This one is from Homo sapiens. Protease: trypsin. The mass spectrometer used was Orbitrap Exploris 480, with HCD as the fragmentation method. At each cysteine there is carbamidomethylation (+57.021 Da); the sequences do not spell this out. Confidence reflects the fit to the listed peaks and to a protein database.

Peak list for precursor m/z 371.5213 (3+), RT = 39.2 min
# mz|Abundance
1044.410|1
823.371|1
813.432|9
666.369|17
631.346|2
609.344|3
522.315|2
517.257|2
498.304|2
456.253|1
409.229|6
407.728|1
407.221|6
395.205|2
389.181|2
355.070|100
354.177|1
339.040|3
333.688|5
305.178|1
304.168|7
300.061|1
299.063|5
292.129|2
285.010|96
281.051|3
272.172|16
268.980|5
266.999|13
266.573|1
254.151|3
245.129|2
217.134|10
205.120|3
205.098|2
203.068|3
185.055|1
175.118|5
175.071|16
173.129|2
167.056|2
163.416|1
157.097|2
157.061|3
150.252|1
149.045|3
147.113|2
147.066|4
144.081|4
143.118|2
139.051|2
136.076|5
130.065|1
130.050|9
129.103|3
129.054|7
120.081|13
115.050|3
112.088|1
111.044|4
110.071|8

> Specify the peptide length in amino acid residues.
Peptide length = 10 residues.

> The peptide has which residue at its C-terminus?
Arginine, symbol R.

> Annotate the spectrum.
y1 (175.12), y2 (272.17), y3 (409.23), y3++ (205.12), y4 (522.32), y5 (609.34), y5++ (305.18), y6 (666.37), y6++ (333.69), y7 (813.43), y7++ (407.22), y8+++ (304.17), b2 (203.07), b2-H2O (185.06), b8-H2O (823.37), a2 (175.07), int FGS (292.13), int SPFG (389.18), int GSIH (395.21), immonium H (110.07), immonium R-NH3 (112.09), immonium F (120.08)

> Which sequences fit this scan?
1. DSPFGSIHPR [secure, 99%]